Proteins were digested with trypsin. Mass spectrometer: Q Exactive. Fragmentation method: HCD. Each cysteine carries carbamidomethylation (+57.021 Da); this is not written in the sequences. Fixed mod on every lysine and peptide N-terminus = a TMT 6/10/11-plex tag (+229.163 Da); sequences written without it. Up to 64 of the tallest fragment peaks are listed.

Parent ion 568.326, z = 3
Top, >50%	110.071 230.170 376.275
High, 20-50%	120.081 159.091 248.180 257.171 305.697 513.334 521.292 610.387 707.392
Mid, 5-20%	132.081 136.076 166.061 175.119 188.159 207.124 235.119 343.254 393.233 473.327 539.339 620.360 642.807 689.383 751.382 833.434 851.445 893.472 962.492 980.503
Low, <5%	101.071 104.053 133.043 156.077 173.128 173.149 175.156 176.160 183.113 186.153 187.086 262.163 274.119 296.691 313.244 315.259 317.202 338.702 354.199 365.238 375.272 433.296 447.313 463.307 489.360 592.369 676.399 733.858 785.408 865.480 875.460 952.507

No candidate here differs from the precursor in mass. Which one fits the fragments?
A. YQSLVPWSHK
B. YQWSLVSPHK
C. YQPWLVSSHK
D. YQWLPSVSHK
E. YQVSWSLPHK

Chosen: E (YQVSWSLPHK). A count of matched b and y ions gives 5 for A, 7 for B, 5 for C, 5 for D and 11 for E.

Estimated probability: 99%
Fragment matches:
- Imm-H, 110.071
- y1, 376.275
- whole tag, 230.170
- y2(2+), 257.171
- y3, 610.387
- Imm-W, 159.091
- y2, 513.334
- y3(2+), 305.697
- b4, 707.392
- b2, 521.292
- b3, 620.360
- Imm-Y, 136.076
- b6, 980.503
- internal-PH, 235.119
- b6-H2O, 962.492
- b1, 393.233
- b4-H2O, 689.383
- b5, 893.472
- internal-PH-CO, 207.124
- a3, 592.369
- Imm-Q, 101.071
- a5, 865.480
- a1, 365.238
- internal-SW, 274.119
- b5-H2O, 875.460
- a6, 952.507